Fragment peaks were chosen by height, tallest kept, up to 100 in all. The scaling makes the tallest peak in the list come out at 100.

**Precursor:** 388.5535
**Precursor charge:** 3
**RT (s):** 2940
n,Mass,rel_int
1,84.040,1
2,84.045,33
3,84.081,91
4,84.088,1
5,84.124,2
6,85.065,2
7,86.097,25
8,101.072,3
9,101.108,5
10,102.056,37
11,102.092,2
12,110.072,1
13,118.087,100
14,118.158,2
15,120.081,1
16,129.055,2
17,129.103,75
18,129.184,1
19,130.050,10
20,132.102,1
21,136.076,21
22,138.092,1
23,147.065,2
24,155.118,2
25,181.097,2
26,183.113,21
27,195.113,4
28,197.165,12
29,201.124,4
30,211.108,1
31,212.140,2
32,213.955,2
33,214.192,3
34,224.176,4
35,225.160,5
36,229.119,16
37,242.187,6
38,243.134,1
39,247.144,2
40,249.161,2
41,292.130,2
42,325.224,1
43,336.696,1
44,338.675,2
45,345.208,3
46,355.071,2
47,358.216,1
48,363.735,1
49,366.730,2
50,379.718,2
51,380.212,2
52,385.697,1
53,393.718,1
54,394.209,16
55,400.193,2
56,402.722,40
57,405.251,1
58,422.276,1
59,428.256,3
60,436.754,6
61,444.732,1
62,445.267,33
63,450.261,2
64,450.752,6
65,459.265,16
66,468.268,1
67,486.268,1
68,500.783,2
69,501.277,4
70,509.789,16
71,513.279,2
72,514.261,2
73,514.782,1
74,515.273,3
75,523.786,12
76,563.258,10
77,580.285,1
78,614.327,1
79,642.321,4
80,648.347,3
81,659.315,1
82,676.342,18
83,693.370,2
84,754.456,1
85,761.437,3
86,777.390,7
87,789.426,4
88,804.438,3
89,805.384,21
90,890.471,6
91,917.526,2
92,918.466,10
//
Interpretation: KLYQRDLEV
How sure: 0.99
PTMs: none; Molecular formula: C52H86N14O16; Theoretical neutral mass: 1162.6346 Da; Explained intensity: 59%; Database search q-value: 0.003; Taxon: Homo sapiens; Observed mass: 1162.639 Da; Stretches of unproven order: K1-L2, Q4-R5
Fragment ions:
118.09,y1
84.08,imm K-NH3
402.72,b6++
102.06,imm E
84.05,imm E-H2O
86.10,imm L/I
136.08,imm Y
229.12,y2-H2O
394.21,b6-NH3++
459.27,b7++
523.79,b8++
563.26,internal-YQRD
242.19,b2
450.75,b7-NH3++
101.11,a1
225.16,b2-NH3
224.18,b2-H2O
515.27,b8-NH3++
214.19,a2
101.07,imm Q
804.44,b6
345.21,b5++
514.26,internal-RDLE
400.19,internal-QRD
513.28,internal-QRDL
917.53,b7
450.26,b7-H2O++
393.72,b6-H2O++
405.25,b3
336.70,b5-NH3++
514.78,b8-H2O++

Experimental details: The biological material was derived from Homo sapiens. Recorded for this sample: strain: HAP1; material: cultured cells; extract: HLA class I immunopeptides (W6/32 immunoprecipitation). The peptides were not produced by a protease digestion step. Mass spectrometer: Q Exactive HF. Fragmentation method: HCD.